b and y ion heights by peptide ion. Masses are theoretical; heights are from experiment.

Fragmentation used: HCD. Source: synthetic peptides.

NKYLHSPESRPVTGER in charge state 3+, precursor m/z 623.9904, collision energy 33
136.074	13	immonium Y
175.119	164	y1
243.145	228	b2
361.183	13	y3
406.208	177	b3
451.246	354	y8²⁺
519.293	76	b4
561.299	13	y5
564.294	202	y10²⁺
606.810	38	b10²⁺
607.810	455	y11²⁺
656.352	89	b5
658.352	76	y6
676.339	784	y12²⁺
732.881	835	y13²⁺
743.383	25	b6
814.413	999	y14²⁺
848.426	13	b15²⁺
969.479	25	b8

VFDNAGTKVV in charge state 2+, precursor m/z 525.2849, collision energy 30
118.086	200	y1
217.155	230	y2
247.144	589	b2
345.250	180	y3
362.171	210	b3
417.211	90	b8²⁺
446.297	70	y4
466.745	70	b9²⁺
475.751	90	y9²⁺
503.319	360	y5
547.251	150	b5
574.356	200	y6
604.273	30	b6
688.399	250	y7
705.320	60	b7
803.426	999	y8
833.415	250	b8
932.484	140	b9
950.494	370	y9

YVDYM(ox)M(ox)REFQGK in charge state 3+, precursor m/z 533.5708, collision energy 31
147.113	143	y1
204.134	260	y2
263.139	208	b2
332.193	52	y3
378.166	52	b3
456.224	26	y7²⁺
479.261	65	y4
529.742	65	y8²⁺
608.304	26	y5
611.273	246	y9²⁺
668.787	999	y10²⁺
718.321	324	y11²⁺
764.405	26	y6
911.440	26	y7

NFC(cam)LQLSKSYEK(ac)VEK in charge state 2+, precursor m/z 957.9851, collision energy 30
147.113	190	y1
262.119	310	b2
276.155	340	y2
375.224	300	y3
422.149	919	b3
535.233	260	b4
545.329	280	y4
663.292	190	b5
674.372	130	y5
690.872	90	y11²⁺
747.414	210	y12²⁺
770.877	120	b12²⁺
776.376	210	b6
827.429	809	y13²⁺
837.435	180	y6
863.408	70	b7
900.964	300	y14²⁺
924.467	519	y7
1052.562	330	y8
1078.535	70	b9
1139.594	999	y9
1252.678	619	y10
1370.641	160	b11
1380.737	410	y11
1493.821	220	y12
1540.746	80	b12
1639.815	30	b13
1653.852	100	y13
1768.857	30	b14

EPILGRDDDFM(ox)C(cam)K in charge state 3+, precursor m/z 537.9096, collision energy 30
147.113	40	y1
307.143	80	y2
454.179	30	y3
551.718	40	y8²⁺
580.229	999	y9²⁺
601.247	80	y4
636.771	699	y10²⁺
693.313	270	y11²⁺
716.274	30	y5
946.328	10	y7

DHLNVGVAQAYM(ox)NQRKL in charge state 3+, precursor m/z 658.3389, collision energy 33
132.102	101	y1
253.093	999	b2
260.197	89	y2
318.659	38	b6²⁺
329.703	13	y5²⁺
366.177	266	b3
368.193	63	b7²⁺
403.221	38	y6²⁺
403.711	51	b8²⁺
416.298	63	y3
467.741	38	b9²⁺
480.220	152	b4
484.753	51	y7²⁺
503.259	13	b10²⁺
520.271	63	y8²⁺
544.357	38	y4
579.289	139	b5
584.301	63	y9²⁺
619.819	89	y10²⁺
636.310	228	b6
697.864	101	y12²⁺
735.378	228	b7
747.398	38	y13²⁺
804.420	101	y14²⁺
805.435	126	y6
806.416	126	b8
860.962	76	y15²⁺
934.474	51	b9
968.498	101	y7
1005.511	38	b10
1039.535	101	y8
1167.594	38	y9
1168.575	25	b11
1238.631	25	y10

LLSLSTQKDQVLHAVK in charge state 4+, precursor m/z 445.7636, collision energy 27
147.113	50	y1
227.175	140	b2
227.642	20	y4²⁺
246.181	30	y2
284.184	10	y5²⁺
314.207	10	b3
317.218	50	y3
389.228	10	y10³⁺
451.921	50	y12³⁺
454.277	80	y4
489.616	60	y13³⁺
518.626	150	y14³⁺
519.309	100	y9²⁺
556.321	50	y15³⁺
567.361	80	y5
583.338	50	y10²⁺
633.862	160	y11²⁺
666.430	40	y6
677.378	999	y12²⁺
733.920	140	y13²⁺
777.436	140	y14²⁺
794.488	20	y7
909.515	50	y8
1037.610	30	y9

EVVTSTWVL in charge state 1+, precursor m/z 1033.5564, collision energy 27
229.118	446	b2
328.187	571	b3
417.250	143	y3
429.234	999	b4
516.266	339	b5
617.314	428	b6
706.377	107	y6
803.393	892	b7
902.462	464	b8

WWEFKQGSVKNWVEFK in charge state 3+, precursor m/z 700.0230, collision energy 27
147.113	105	y1
294.181	421	y2
373.166	210	b2
423.224	79	y3
475.758	26	y7²⁺
502.208	79	b3
597.319	53	y10²⁺
661.349	79	y11²⁺
708.372	53	y5
725.396	131	y12²⁺
798.930	263	y13²⁺
822.414	184	y6
863.452	999	y14²⁺
902.944	131	b14²⁺
950.509	79	y7
956.491	421	y15²⁺
976.478	237	b15²⁺
1148.552	26	b9
1193.631	53	y10